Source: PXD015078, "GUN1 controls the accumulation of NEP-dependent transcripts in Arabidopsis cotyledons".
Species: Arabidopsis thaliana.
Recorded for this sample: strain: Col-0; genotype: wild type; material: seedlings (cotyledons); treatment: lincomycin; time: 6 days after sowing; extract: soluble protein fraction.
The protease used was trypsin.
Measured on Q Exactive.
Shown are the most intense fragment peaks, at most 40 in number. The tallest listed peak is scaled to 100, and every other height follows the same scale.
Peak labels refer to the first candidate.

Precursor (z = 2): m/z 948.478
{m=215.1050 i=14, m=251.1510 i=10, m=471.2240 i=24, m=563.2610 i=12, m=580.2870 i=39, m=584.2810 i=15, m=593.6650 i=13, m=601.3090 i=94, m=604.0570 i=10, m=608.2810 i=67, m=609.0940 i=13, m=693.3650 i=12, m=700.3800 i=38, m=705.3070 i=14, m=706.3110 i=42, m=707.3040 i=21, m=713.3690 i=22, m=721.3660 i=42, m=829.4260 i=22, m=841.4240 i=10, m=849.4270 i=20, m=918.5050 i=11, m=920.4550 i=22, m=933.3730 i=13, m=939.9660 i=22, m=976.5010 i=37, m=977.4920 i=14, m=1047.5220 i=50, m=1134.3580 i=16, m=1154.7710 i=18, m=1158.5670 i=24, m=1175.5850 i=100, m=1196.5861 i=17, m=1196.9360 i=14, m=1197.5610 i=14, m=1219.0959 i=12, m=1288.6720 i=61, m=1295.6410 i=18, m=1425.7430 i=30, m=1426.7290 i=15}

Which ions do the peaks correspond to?
601.3090,y6
700.3800,y7
829.4260,y8
976.5010,y9
1047.5220,y10
1175.5850,y11
1288.6720,y12
1425.7430,y13
713.3690,y13^2
841.4240,y16^2
215.1050,b2
471.2240,b5
608.2810,b6
721.3660,b7
849.4270,b8
920.4550,b9
1196.5861,b11
1295.6410,b12
584.2810,y6-NH3
1158.5670,y11-NH3
580.2870,a6
939.9660,precursor-NH3^2
251.1510,internal HI

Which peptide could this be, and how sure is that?
DVANAHIQAFEVPSANGR
Conf.: near certain

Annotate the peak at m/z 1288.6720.
m/z 1288.6720 corresponds to y12, i.e. the last 12 residues (IQAFEVPSANGR), charge 1+.

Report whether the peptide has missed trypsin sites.
Zero.